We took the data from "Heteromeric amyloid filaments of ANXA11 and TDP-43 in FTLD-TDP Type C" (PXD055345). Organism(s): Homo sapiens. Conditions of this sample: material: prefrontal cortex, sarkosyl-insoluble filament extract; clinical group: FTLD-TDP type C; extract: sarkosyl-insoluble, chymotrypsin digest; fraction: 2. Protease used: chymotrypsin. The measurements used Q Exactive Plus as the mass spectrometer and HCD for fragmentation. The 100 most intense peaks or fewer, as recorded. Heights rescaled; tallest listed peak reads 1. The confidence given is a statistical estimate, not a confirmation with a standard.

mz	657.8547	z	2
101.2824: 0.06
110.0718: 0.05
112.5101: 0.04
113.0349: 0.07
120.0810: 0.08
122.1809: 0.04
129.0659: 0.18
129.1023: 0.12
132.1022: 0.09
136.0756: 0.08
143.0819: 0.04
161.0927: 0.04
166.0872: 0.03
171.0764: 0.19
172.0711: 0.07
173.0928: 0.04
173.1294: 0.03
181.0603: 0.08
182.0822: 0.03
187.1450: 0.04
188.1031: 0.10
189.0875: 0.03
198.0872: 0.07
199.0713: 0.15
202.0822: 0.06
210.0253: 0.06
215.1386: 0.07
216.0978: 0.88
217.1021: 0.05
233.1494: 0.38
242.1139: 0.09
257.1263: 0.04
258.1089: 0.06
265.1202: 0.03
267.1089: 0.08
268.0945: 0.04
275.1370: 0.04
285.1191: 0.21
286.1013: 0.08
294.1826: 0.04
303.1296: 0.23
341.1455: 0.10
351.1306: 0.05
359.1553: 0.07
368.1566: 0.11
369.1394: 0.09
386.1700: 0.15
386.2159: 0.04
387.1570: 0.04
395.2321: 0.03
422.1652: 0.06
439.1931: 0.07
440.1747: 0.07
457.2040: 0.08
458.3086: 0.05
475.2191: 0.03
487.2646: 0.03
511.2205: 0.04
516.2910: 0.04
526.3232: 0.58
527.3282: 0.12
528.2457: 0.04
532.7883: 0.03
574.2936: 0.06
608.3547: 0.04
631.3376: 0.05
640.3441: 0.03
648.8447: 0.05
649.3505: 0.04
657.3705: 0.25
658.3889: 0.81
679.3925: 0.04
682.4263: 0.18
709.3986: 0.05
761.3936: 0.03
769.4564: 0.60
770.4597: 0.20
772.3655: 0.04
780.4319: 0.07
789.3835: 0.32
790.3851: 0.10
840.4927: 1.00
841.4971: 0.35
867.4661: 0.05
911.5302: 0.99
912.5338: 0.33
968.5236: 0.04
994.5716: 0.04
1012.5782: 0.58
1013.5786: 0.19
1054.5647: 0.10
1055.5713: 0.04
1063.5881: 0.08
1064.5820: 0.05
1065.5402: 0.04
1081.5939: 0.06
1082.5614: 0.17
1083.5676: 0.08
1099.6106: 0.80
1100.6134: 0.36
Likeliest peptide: TNSTAASRPPVTL
Conf.: high
Next best: none close
Calculated mass: 1313.6939 Da; Bond coverage: 9 of 12; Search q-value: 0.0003; Neutral mass: 1313.695 Da; Termini: one end was not made by the enzyme
Assignments:
132.1022: y1
143.0819: internal AA
161.0927: internal ST-CO
171.0764: internal ST-H2O
173.0928: internal TA
188.1031: a2
189.0875: internal ST
198.0872: b2-H2O
199.0713: b2-NH3
202.0822: internal NS
215.1386: y2-H2O
216.0978: b2
217.1021: b2 iso1
233.1494: y2
275.1370: a3
285.1191: b3-H2O
286.1013: b3-NH3
294.1826: internal PPV
303.1296: b3
386.1700: b4-H2O
386.2159: internal AASR
395.2321: internal PPVT
457.2040: b5-H2O
475.2191: b5
526.3232: y5
527.3282: y5 iso1
528.2457: b6-H2O
648.8447: precursor-H2O 2+
649.3505: precursor-H2O 2+ iso1
682.4263: y6
761.3936: a8
769.4564: y7
770.4597: y7 iso1
772.3655: b8-NH3
789.3835: b8
790.3851: b8 iso1
840.4927: y8
841.4971: y8 iso1
911.5302: y9
912.5338: y9 iso1
994.5716: y10-H2O
1012.5782: y10
1013.5786: y10 iso1
1054.5647: a11
1055.5713: a11 iso1
1065.5402: b11-NH3
1081.5939: y11-H2O
1082.5614: b11
1083.5676: b11 iso1
1099.6106: y11
1100.6134: y11 iso1